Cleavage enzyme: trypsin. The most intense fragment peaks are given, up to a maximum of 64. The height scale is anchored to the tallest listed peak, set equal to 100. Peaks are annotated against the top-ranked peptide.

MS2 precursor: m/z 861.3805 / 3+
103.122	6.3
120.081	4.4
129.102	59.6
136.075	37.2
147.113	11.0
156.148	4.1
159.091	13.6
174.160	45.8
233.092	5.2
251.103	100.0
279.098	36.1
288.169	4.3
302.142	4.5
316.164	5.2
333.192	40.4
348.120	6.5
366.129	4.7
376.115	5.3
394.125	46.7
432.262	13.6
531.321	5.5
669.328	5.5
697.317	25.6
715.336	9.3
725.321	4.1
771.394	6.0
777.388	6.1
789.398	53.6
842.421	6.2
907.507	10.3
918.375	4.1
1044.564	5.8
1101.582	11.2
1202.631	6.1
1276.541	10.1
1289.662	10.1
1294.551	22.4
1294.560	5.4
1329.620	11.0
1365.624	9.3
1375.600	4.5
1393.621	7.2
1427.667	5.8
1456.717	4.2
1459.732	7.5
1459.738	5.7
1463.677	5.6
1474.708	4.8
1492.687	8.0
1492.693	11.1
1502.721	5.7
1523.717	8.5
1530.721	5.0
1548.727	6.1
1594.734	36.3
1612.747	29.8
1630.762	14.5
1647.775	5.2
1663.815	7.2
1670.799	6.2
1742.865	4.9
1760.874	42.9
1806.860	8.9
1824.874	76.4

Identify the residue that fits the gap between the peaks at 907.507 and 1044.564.
The separation is 137.057, consistent with histidine (H) at residue mass 137.059.

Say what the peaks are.
F immonium at 120.08 | y1-H2O+ at 129.10 | Y immonium at 136.08 | y1+ at 147.11 | W immonium at 159.09 | a2+ at 251.10 | b2+ at 279.10 | y2-NH3+ at 316.16 | y2+ at 333.19 | a3+ at 366.13 | b3-H2O+ at 376.12 | b3+ at 394.13 | y3+ at 432.26 | y7+ at 907.51 | y8+ at 1044.56 | y9+ at 1101.58 | y10+ at 1202.63 | y11+ at 1289.66 | y13-CH4SO+ at 1459.73 | y13+ at 1523.72 | y15-CH4SO+ at 1663.82 | y14+ at 1670.80 | y16-CH4SO+ at 1760.87 | y16-H2O+ at 1806.86 | y16+ at 1824.87

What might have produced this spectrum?
DYDYSNPGFSM[+15.9949]STGHFTQVVWK
Reliability: 0.99